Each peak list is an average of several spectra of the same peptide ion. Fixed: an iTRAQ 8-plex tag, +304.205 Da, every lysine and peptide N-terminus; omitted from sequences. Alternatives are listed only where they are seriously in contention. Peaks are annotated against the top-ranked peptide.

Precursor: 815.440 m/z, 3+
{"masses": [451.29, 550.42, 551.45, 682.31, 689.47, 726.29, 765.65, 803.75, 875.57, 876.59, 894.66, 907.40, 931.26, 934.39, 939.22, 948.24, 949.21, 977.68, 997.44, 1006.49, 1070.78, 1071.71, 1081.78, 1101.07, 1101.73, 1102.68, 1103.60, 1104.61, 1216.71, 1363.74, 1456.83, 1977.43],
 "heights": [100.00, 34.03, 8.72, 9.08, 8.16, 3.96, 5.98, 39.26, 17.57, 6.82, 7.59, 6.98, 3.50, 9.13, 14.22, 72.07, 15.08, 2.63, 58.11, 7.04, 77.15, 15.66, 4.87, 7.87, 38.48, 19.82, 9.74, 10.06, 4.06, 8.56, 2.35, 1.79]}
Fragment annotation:
* 451.29 = y1
* 550.42 = y2
* 1081.78 = y7
* 1456.83 = y10
* 689.47 = b4
* 1101.73 = b8
* 1216.71 = b9
* 1363.74 = b10
* 682.31 = b10 2+
* 726.29 = b11 2+
* 948.24 = b15 2+
* 997.44 = b16 2+
* 977.68 = y6-NH3
* 939.22 = b15-H2O 2+
* 875.57 = b6 or y5-H2O
* 1102.68 = b8 M+1
Assignment: GVDLDALLDM(ox)STDDLVK (99%)
Molecular formula: C91[13C]14H178N24[15N]2O37S | Theoretical neutral mass: 2443.2977 Da | Share of listed intensity explained: 63%

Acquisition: The analysed material came from Arabidopsis thaliana. Fragmented by CID. Fragment tolerance: 0.5 m/z.